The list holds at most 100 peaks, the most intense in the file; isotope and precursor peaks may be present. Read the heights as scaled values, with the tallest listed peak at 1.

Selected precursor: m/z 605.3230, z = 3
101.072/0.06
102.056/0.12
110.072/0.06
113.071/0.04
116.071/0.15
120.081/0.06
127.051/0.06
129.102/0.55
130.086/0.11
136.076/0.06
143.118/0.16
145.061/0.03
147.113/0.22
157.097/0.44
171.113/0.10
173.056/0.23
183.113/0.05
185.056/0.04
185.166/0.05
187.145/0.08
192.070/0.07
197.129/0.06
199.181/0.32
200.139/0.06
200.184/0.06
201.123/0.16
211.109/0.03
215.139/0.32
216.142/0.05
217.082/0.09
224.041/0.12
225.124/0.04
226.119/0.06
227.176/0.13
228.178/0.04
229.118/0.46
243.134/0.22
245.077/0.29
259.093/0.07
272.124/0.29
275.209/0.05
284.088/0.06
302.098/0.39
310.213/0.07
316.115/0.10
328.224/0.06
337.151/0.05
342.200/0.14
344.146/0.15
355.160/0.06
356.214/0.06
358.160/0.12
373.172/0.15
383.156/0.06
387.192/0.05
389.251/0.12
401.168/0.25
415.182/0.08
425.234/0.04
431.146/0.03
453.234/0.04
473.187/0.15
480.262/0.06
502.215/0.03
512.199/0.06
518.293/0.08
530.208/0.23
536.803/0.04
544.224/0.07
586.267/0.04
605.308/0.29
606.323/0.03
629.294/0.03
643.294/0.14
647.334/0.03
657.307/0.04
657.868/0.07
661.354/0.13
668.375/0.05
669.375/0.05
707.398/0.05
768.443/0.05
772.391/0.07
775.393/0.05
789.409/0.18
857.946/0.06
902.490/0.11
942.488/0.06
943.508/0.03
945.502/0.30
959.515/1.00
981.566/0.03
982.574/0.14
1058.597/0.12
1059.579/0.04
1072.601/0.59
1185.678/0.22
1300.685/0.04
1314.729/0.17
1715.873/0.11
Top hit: VGDEVEIIGLQE[Methyl]ENKK, probability 85%
Modifications: methylation on E12
Formula: C78H132N20O29
Error: +0.1 ppm
Explained intensity: 71%
Bonds covered: 15 of 15
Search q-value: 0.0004
From protein: Elongation factor Tu (tuf, P33166)
Location: 240-255
Protein's organism: Bacillus subtilis
Measured neutral mass: 1812.947 Da
Order taken from the database: none
Peak labels: 101.07 is imm Q, 102.06 is imm E, 129.10 is a(2), 130.09 is y(1)-NH3, 143.12 is int IG-CO, 145.06 is int GD-CO, 147.11 is y(1), 157.10 is b(2), 171.11 is int IG, 173.06 is int GD, 199.18 is int II-CO, 200.18 is int II-CO M+1, 201.12 is int EV-CO, 211.11 is int EV-H2O, 215.14 is int EI-CO, 216.14 is int EI-CO M+1, 217.08 is int DE-CO, 225.12 is int EI-H2O, 227.18 is int II, 228.18 is int II M+1, 229.12 is int EV, 243.13 is int EI, 245.08 is int DE, 272.12 is b(3), 275.21 is y(2), 284.09 is int GDE-H2O, 302.10 is int GDE, 342.20 is int VEI, 344.15 is int DEV, 358.16 is int EVE, 373.17 is a(4), 383.16 is b(4)-H2O, 389.25 is y(3), 401.17 is b(4), 473.19 is int DEVE, 480.26 is y(8)++, 518.29 is y(4), 536.80 is y(9)++, 657.87 is y(11)++, 661.35 is y(5), 707.40 is y(12)++, 772.39 is y(6)-NH3, 789.41 is y(6), 857.95 is y(15)++, 902.49 is y(7), 942.49 is y(8)-NH3, 959.52 is y(8), 1072.60 is y(9), 1185.68 is y(10), 1314.73 is y(11)

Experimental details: The sample was sourced from Bacillus subtilis subsp. subtilis str. 168. Sample details: strain: 168. Proteins were digested with trypsin. Acquisition instrument: Q Exactive.